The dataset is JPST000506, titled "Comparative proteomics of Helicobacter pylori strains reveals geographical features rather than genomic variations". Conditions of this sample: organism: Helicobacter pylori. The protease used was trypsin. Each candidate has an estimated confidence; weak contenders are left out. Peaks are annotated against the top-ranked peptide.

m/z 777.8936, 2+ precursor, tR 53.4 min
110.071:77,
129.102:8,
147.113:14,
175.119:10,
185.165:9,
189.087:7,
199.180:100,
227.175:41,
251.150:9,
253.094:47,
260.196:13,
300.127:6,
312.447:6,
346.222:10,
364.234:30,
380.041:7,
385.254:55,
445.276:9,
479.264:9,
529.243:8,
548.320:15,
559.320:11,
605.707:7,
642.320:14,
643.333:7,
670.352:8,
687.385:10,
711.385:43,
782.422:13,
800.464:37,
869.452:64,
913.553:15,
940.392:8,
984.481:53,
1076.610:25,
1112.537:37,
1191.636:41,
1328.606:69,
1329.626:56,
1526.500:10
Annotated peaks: 175.119 (y1) | 385.254 (y3) | 548.320 (y4) | 711.385 (y5) | 782.422 (y6) | 869.452 (y7) | 984.481 (y8) | 1112.537 (y9) | 1328.606 (y11) | 227.175 (b2) | 199.180 (a2)
Rank 1: ILSEQDSAYYPLR 99%
Formula: C70H107N17O23
Intensity explained: 49%
Backbone bonds with an ion: 9 of 12
Residues whose order the peaks leave open: S3-E4, P11-L12
Another precursor seems to contribute: LLHDYLLQNNALK [z=2] - 147.113 (y1) | 260.196 (y2) | 364.234 (b3) | 445.276 (y4) | 479.264 (b4) | 559.320 (y5) | 642.320 (b5) | 800.464 (y7) | 913.553 (y8) | 1076.610 (y9) | 1191.636 (y10)